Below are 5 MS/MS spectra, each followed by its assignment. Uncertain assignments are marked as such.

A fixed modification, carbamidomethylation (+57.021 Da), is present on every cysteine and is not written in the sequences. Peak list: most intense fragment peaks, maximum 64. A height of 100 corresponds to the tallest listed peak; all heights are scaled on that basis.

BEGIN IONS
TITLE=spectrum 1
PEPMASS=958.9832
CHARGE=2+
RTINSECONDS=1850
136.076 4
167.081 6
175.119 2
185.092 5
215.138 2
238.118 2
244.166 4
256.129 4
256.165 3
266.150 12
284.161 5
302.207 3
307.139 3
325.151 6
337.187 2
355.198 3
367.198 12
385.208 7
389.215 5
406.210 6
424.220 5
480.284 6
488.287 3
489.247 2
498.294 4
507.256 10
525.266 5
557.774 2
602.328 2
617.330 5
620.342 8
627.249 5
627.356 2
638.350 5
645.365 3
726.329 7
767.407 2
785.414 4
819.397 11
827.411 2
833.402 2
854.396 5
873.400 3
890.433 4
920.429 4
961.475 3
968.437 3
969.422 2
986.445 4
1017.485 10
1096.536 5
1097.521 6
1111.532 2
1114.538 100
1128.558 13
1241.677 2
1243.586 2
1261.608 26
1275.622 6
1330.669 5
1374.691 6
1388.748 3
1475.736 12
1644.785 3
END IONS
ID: SAPSVTLFPPSSEEVGANK (confidence 0.75)
Fragment annotation: PS-H2O internal (167.081), PS internal (185.092), TL internal (215.138), b3-H2O (238.118), b3 (256.129), PSV-H2O internal (266.150), PSV internal (284.161), b4-H2O (325.151), APSV internal (355.198), PSVT internal (385.208), y4 (389.215), b5-H2O (424.220), y5 (488.287), PSVTL internal (498.294), b6-H2O (525.266), y11(2+) (557.774), y6 (617.330), b7-H2O (638.350), PSVTLF internal (645.365), b8-H2O (785.414), y8 (833.402), y9 (920.429), y10 (1017.485), y11-H2O (1096.536), y11-NH3 (1097.521), y11 (1114.538), y12-H2O (1243.586), y12 (1261.608), y13 (1374.691), y14 (1475.736)

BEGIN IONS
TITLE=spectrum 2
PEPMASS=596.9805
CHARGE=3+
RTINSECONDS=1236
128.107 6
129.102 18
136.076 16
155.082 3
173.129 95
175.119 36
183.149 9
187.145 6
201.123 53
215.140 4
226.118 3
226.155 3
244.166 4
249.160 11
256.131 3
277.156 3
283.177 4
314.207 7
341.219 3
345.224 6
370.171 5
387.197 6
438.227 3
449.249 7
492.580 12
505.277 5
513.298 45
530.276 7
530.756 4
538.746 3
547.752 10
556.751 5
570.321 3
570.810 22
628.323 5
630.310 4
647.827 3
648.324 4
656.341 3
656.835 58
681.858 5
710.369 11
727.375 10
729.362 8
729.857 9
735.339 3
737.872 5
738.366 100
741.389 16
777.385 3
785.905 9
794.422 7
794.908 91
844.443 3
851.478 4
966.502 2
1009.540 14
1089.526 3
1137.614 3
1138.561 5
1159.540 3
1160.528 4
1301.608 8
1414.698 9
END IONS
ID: TVIYGDKDRPSGIPDR (confidence 0.75)
Fragment annotation: imm(Y) (136.076), a2 (173.129), y1 (175.119), b2 (201.123), IY-CO internal (249.160), IY internal (277.156), b3 (314.207), y3-NH3 (370.171), y3 (387.197), y8(2+) (449.249), y13(3+) (492.580), y14(3+) (530.276), y10(2+) (570.810), y11(2+) (628.323), y12-H2O(2+) (647.827), y12-NH3(2+) (648.324), y12(2+) (656.835), y13-H2O(2+) (729.362), y13-NH3(2+) (729.857), y13(2+) (738.366), y7 (741.389), y14-H2O(2+) (785.905), y14(2+) (794.908), y15(2+) (844.443)

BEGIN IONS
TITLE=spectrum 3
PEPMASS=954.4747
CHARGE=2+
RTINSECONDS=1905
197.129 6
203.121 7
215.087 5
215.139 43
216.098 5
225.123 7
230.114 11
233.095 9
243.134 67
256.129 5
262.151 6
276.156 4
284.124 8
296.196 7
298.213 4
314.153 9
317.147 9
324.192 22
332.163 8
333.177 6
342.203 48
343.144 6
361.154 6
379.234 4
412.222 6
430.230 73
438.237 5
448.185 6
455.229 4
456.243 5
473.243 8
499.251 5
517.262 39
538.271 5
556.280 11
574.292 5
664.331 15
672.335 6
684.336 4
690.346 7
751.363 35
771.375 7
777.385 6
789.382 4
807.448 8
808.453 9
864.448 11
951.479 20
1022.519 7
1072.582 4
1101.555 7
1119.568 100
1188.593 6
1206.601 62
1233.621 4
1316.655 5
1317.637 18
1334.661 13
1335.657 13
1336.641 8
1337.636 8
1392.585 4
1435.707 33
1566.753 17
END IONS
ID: EIVMTQSPASLSFSPGEK (confidence 0.75)
Fragment annotation: MT-H2O internal (215.087), a2 (215.139), QS internal (216.098), b2-H2O (225.123), TQ internal (230.114), MT internal (233.095), b2 (243.134), SPA internal (256.129), y2 (276.156), PGE internal (284.124), VMT-H2O internal (314.153), TQS internal (317.147), b3-H2O (324.192), VMT internal (332.163), y3 (333.177), b3 (342.203), MTQ-H2O internal (343.144), MTQ internal (361.154), y4-H2O (412.222), y4 (430.230), MTQS internal (448.185), b4-H2O (455.229), PASLS internal (456.243), b4 (473.243), y5-H2O (499.251), y5 (517.262), b5-H2O (556.280), b5 (574.292), y6 (664.331), b6-H2O (684.336), y7 (751.363), b7-H2O (771.375), b7 (789.382), y8 (864.448), y9 (951.479), y10 (1022.519), y11-H2O (1101.555), y11 (1119.568), y12-H2O (1188.593), y12 (1206.601), y13-H2O (1316.655), y13-NH3 (1317.637), y13 (1334.661), y13 iso1 (1335.657), y14 (1435.707), y15 (1566.753)

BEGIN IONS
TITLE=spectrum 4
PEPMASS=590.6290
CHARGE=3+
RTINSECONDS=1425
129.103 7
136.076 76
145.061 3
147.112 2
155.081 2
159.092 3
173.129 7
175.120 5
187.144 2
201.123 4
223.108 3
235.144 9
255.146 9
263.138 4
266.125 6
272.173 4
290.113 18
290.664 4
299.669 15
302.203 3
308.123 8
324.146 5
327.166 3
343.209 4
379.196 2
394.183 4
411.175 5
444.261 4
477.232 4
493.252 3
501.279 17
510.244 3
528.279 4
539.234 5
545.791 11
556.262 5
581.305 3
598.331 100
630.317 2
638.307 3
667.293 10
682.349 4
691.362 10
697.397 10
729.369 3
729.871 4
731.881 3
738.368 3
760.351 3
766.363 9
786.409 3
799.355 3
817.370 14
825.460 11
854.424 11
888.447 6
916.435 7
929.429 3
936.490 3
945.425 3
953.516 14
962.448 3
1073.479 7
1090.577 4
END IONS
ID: GSYVSWHQQVPGTAPR (confidence 0.75)
Fragment annotation: imm(Y) (136.076), b2 (145.061), PG internal (155.081), imm(W) (159.092), y1 (175.120), YV-CO internal (235.144), y2-NH3 (255.146), YV internal (263.138), HQ internal (266.125), y2 (272.173), b3-H2O (290.113), y6-H2O(2+) (290.664), y6(2+) (299.669), b3 (308.123), WH internal (324.146), PGTA internal (327.166), y3 (343.209), HQQ internal (394.183), SWH internal (411.175), y4 (444.261), HQQV internal (493.252), y5 (501.279), VSWH internal (510.244), SWHQ internal (539.234), y10(2+) (545.791), y6-NH3 (581.305), y6 (598.331), y11-NH3(2+) (630.317), y12(2+) (682.349), y7 (697.397), y13(2+) (731.881), b7-H2O (799.355), b7 (817.370), y8 (825.460), y9-NH3 (936.490), b8 (945.425), y9 (953.516), b9 (1073.479), y10 (1090.577)

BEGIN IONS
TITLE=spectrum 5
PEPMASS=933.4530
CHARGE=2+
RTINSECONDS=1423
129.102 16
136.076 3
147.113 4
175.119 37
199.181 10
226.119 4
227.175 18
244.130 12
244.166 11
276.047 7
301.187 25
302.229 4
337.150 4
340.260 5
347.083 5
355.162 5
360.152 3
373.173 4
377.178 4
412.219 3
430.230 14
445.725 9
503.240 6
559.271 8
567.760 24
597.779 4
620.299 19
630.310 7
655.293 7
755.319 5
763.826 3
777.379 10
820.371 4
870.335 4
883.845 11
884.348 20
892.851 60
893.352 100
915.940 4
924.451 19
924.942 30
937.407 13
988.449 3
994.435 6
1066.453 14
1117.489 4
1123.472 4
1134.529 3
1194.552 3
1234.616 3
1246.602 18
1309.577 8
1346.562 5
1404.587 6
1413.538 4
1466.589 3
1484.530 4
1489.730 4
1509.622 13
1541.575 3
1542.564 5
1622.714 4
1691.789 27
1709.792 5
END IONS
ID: LLIYNDENRN(deam)SGVSDR (confidence 0.80); else LLIYNDEN(deam)RNSGVSDR (confidence 0.10)
Fragment annotation for the first candidate: imm(Y) (136.076), y1 (175.119), a2 (199.181), SGV-H2O internal (226.119), b2 (227.175), SGV internal (244.130), b3 (340.260), y3-NH3 (360.152), y3 (377.178), y9(2+) (503.240), y10(2+) (567.760), y6 (620.299), y13-NH3(2+) (755.319), y13(2+) (763.826), y14(2+) (820.371), parent-H2O(2+) (924.451), parent-NH3(2+) (924.942), y9-NH3 (988.449), y10-NH3 (1117.489), b10 (1246.602), y12-NH3 (1346.562), b13 (1489.730), y13-NH3 (1509.622), y14-NH3 (1622.714), b15 (1691.789)

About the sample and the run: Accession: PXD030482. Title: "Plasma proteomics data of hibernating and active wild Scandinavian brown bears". The biological material was derived from Ursus arctos arctos. Experimental condition: material: blood plasma (EDTA); extract: 50K MWCO filter permeate. Digestion of the proteins employed trypsin. These are HCD spectra acquired on Q Exactive HF.